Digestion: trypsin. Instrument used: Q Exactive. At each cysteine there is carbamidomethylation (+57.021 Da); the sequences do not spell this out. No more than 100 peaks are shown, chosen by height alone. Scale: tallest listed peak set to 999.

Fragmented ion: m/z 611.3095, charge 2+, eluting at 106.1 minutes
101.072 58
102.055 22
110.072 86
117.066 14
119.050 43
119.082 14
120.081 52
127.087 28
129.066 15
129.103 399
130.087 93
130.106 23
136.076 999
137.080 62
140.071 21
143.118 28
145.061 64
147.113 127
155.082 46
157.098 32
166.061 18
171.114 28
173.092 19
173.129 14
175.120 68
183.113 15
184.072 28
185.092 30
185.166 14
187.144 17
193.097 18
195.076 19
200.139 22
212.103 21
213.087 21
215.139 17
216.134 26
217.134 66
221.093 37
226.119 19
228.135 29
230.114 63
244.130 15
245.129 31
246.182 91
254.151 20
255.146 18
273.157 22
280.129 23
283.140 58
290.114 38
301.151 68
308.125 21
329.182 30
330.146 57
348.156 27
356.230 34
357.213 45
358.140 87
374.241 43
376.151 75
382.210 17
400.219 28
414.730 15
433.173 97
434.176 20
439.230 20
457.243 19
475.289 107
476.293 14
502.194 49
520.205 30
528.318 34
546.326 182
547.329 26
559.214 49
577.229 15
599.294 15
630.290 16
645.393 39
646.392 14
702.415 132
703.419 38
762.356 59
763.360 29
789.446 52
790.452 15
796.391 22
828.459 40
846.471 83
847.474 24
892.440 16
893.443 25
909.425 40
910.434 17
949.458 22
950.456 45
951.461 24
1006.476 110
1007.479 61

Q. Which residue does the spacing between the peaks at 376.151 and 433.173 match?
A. The separation is 57.022, consistent with glycine (G) at residue mass 57.021.

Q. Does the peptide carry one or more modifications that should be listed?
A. Yes. The peptide carries the following: cyclisation to pyroglutamate on the N-terminus.

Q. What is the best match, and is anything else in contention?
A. [Gln->pyro-Glu]-QTYGSGVATQVK
Conf.: 0.99

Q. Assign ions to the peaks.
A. immonium Q 101.072 | int GS-CO 117.066 | y1-H2O 129.103 | y1-NH3 130.087 | y1-H2O M+1 130.106 | immonium Y 136.076 | immonium Y M+1 137.080 | int VA-CO 143.118 | int GS 145.061 | y1 147.113 | int AT-H2O 155.082 | int GV 157.098 | int VA 171.114 | int AT 173.092 | a2 185.092 | int YG-CO 193.097 | b2-H2O 195.076 | int QV-CO 200.139 | int TQ-H2O 212.103 | b2 213.087 | int YG 221.093 | int SGV-H2O 226.119 | int QV 228.135 | int TQ 230.114 | int SGV 244.130 | y2 246.182 | int ATQ-H2O 283.140 | int YGS-H2O 290.114 | int ATQ 301.151 | int YGS 308.125 | int TQV 329.182 | a3 348.156 | y3-H2O 356.230 | y3-NH3 357.213 | b3-H2O 358.140 | y3 374.241 | b3 376.151 | int VATQ 400.219 | y9-H2O++ 414.730 | b4 433.173 | b4 M+1 434.176 | y4 475.289 | y4 M+1 476.293 | b5-H2O 502.194 | b5 520.205 | y5-H2O 528.318 | y5 546.326 | y5 M+1 547.329 | b6-H2O 559.214 | b6 577.229 | y6 645.393 | y6 M+1 646.392 | y7 702.415 | y7 M+1 703.419 | y8 789.446 | y8 M+1 790.452 | y9-H2O 828.459 | y9 846.471 | y9 M+1 847.474

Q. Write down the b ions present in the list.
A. b2, b3, b4, b5 and b6.

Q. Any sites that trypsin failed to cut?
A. No missed cleavages.

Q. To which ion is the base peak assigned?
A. The ion immonium Y gives the peak at m/z 136.076; it corresponds to the immonium ion of tyrosine.

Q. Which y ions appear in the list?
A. y1, y2, y3, y4, y5, y6, y7, y8 and y9.